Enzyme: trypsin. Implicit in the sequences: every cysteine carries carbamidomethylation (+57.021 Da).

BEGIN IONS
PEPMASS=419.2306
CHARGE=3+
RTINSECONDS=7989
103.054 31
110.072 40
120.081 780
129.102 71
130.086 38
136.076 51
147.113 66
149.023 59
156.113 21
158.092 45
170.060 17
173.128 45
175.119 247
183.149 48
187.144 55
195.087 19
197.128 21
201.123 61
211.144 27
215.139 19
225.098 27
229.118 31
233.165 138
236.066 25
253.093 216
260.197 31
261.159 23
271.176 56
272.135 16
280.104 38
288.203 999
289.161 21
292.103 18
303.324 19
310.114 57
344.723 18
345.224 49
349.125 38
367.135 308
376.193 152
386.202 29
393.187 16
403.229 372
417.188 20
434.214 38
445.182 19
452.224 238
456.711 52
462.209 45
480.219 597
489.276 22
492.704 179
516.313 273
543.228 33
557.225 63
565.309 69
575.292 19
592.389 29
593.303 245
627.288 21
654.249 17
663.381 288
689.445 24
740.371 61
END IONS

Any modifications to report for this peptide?
No.

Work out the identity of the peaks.
175.119 (y1 +R), 288.203 (y2 +L), 403.229 (y3 +D), 516.313 (y4 +I), 663.381 (y5 +F), 253.093 (b2 +DH), 310.114 (b3 +G), 367.135 (b4 +G), 480.219 (b5 +L), 593.303 (b6 +I), 740.371 (b7 +F), 158.092 (y1-NH3), 271.176 (y2-NH3), 386.202 (y3-NH3), 292.103 (b3-H2O), 349.125 (b4-H2O), 462.209 (b5-H2O), 575.292 (b6-H2O), 225.098 (a2), 452.224 (a5), 565.309 (a6), 195.087 (int(HG)), 201.123 (int(ID-CO)), 229.118 (int(ID)), 233.165 (int(IF-CO)), 261.159 (int(IF)), 110.072 (imm H), 120.081 (imm F)

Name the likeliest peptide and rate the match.
DHGGLIFIDLR
How sure: fairly high, 85%
Alternatives: DHGGIIFIDLR [very low, 15%]
The I/L forms fit the peaks equally well.

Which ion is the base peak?
The peak at m/z 288.203 is assigned to y2, which represents the last 2 residues (LR), charge 1+.

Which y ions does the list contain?
y1, y2, y3, y4 and y5.

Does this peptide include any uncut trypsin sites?
No missed sites.

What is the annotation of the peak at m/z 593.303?
m/z 593.303 is due to b6, that is, the first 6 residues (DHGGLI), charge 1+.